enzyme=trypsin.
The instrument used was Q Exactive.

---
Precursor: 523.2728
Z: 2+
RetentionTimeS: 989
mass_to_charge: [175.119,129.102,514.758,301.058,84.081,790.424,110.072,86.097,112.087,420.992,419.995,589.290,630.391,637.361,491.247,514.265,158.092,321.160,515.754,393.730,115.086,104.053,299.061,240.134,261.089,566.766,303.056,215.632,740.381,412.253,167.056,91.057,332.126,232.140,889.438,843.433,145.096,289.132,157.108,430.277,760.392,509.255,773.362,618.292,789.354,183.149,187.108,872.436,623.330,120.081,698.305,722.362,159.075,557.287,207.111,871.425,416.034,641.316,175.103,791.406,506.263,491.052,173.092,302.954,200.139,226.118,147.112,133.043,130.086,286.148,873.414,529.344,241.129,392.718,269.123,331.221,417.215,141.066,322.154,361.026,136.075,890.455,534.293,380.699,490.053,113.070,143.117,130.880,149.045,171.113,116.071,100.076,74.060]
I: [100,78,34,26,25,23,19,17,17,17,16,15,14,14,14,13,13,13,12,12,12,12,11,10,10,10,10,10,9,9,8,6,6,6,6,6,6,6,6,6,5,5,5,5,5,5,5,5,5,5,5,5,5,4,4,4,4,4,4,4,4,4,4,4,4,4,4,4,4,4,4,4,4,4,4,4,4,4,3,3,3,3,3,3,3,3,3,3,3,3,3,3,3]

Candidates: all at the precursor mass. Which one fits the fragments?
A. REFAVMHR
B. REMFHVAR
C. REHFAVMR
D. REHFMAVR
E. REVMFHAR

Answer C: REHFAVMR. Per candidate, the matched b and y ions number 6 for A, 6 for B, 10 for C, 7 for D and 6 for E.

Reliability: 99%
Fragment annotation: 104.053 (immonium M); 110.072 (immonium H); 112.087 (immonium R-NH3); 120.081 (immonium F); 157.108 (y1-H2O); 158.092 (y1-NH3); 175.119 (y1); 269.123 (b2-NH3); 286.148 (b2); 289.132 (y2-NH3); 321.160 (b5^2+); 380.699 (y6^2+); 514.265 (prec-H2O^2+); 514.758 (prec-NH3^2+); 623.330 (y5); 641.316 (b5); 722.362 (b6-H2O); 740.381 (b6); 760.392 (y6); 843.433 (a7); 871.425 (b7); 889.438 (y7)